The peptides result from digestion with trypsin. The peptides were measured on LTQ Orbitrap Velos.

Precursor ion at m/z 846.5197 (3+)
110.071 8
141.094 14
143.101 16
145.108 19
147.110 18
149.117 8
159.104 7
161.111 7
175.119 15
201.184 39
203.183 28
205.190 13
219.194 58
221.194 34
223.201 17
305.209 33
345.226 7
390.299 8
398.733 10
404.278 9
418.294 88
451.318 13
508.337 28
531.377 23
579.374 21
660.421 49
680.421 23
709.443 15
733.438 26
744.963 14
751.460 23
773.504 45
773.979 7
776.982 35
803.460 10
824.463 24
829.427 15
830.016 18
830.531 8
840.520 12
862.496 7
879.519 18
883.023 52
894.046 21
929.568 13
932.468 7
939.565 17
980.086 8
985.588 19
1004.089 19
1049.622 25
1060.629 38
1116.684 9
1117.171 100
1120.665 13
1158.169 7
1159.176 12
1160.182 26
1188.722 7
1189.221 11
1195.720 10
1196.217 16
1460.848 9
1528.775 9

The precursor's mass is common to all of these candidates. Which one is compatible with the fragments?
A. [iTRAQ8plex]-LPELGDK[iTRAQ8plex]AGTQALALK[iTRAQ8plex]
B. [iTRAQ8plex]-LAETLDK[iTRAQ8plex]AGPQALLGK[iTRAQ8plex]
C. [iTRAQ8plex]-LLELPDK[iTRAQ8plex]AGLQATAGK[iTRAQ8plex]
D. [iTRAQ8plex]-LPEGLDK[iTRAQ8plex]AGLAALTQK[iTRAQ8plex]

Answer C: [iTRAQ8plex]-LLELPDK[iTRAQ8plex]AGLQATAGK[iTRAQ8plex].

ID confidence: 0.99
Labelled peaks: 451.318 is y1, 508.337 is y2, 579.374 is y3, 680.421 is y4, 751.460 is y5, 879.519 is y6, 1049.622 is y8, 1120.665 is y9, 776.982 is y10++, 883.023 is y12++, 939.565 is y13++, 1004.089 is y14++, 1060.629 is y15++, 418.294 is b1, 531.377 is b2, 660.421 is b3, 773.504 is b4, 985.588 is b6, 709.443 is b7++, 744.963 is b8++, 830.016 is b10++, 894.046 is b11++, 929.568 is b12++, 980.086 is b13++, 862.496 is y6-NH3, 390.299 is a1, 840.520 is precursor-H2O+++, 305.209 is whole tag